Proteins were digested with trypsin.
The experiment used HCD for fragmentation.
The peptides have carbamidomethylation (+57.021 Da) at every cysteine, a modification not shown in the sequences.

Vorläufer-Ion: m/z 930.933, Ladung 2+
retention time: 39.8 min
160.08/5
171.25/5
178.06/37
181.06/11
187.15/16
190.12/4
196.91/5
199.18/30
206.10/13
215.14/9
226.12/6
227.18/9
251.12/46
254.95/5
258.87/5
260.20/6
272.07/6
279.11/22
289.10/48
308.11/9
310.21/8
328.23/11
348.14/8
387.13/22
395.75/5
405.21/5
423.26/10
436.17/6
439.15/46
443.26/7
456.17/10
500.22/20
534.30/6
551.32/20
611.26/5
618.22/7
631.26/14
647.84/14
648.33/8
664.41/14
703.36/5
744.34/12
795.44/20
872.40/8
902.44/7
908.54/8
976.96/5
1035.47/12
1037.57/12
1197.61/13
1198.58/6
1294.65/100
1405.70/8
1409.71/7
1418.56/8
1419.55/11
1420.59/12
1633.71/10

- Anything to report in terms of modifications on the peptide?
  No, none.

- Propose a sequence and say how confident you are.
  1. MFCQPCEIMIQYLK (high)

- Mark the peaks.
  [(260.20, "y2"), (423.26, "y3"), (551.32, "y4"), (664.41, "y5"), (795.44, "y6"), (908.54, "y7"), (1037.57, "y8"), (1197.61, "y9"), (1294.65, "y10"), (647.84, "y10²⁺"), (279.11, "b2"), (439.15, "b3"), (534.30, "y4-NH3"), (1405.70, "y11-NH3"), (703.36, "y11-NH3²⁺"), (1420.59, "b11-H2O"), (251.12, "a2"), (226.12, "QP internal"), (289.10, "CQ internal"), (308.11, "FC internal"), (387.13, "PCE internal"), (436.17, "FCQ internal"), (500.22, "PCEI internal"), (631.26, "PCEIM internal"), (744.34, "PCEIMI internal")]

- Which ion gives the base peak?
  At m/z 1294.65: y10, corresponding to the last 10 residues (PCEIMIQYLK), charge 1+.

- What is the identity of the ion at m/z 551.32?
  The peak at m/z 551.32 is the ion y4, which here means the last 4 residues (QYLK), charge 1+.